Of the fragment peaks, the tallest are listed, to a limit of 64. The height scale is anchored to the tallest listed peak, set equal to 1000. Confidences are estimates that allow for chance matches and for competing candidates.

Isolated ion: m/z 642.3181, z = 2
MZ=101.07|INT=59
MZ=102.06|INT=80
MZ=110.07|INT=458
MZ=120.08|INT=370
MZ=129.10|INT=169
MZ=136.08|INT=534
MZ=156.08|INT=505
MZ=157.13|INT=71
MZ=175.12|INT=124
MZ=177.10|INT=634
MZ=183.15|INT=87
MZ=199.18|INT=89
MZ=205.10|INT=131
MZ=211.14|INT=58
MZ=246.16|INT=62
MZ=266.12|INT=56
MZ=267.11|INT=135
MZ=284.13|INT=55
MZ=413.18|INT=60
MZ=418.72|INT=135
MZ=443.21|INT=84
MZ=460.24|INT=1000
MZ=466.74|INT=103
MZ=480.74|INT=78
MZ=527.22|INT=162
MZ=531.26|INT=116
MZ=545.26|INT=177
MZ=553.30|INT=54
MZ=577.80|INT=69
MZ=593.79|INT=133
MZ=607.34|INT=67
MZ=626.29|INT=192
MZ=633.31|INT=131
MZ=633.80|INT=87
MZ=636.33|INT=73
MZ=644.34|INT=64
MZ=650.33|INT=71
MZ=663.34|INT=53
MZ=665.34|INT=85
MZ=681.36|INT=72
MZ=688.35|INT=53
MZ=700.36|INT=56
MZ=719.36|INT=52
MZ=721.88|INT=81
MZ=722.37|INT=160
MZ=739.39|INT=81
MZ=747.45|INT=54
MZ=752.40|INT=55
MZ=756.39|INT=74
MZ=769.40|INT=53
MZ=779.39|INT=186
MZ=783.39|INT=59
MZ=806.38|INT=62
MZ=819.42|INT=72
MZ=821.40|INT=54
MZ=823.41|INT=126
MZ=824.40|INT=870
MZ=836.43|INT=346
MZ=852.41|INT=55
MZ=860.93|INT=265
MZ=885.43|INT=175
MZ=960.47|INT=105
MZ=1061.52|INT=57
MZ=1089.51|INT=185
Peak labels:
| m/z | ion |
|---|---|
| 102.06 | a1 |
| 120.08 | imm(F) |
| 136.08 | imm(Y) |
| 175.12 | y1 |
| 443.21 | y4-NH3 |
| 460.24 | y4 |
| 577.80 | y9²⁺ |
| 633.31 | prec-H2O²⁺ |
| 633.80 | prec-NH3²⁺ |
| 688.35 | y6 |
| 806.38 | b6-H2O |
| 824.40 | b6 |
Suggested sequence: EFYRLDPMGR
Certainty: fairly confident, 90%
Modified residues: none
Molecular formula: C57H86N16O16S
Calculated mass: 1282.6128 Da
Precursor mass error: +6.9 ppm
Bond coverage: 4 of 9
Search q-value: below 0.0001
From protein: DNA-directed RNA polymerase subunit beta (rpoB, Q727C7)
Location: 226-235
Species: Nitratidesulfovibrio vulgaris
Order not fixed by the main ion series: F2-R4, L5-D6, P7-G9
Further peaks fit a co-eluting peptide: GFYDLARHEPLVNEQH [z=3] - y1 156.08, b2 205.10, y2 284.13, y3 413.18, y4 527.22, y5 626.29, y7 836.43, b8 960.47, b9 1089.51

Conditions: Species in the dataset: Nitratidesulfovibrio vulgaris str. Hildenborough and Methanococcus maripaludis S2. Recorded for this sample: material: whole cells; medium: CCMA medium, anaerobic, 37 °C; time: stationary phase. Protease: trypsin. Mass spectrometer: Orbitrap Exploris 480. Fragmentation method: HCD.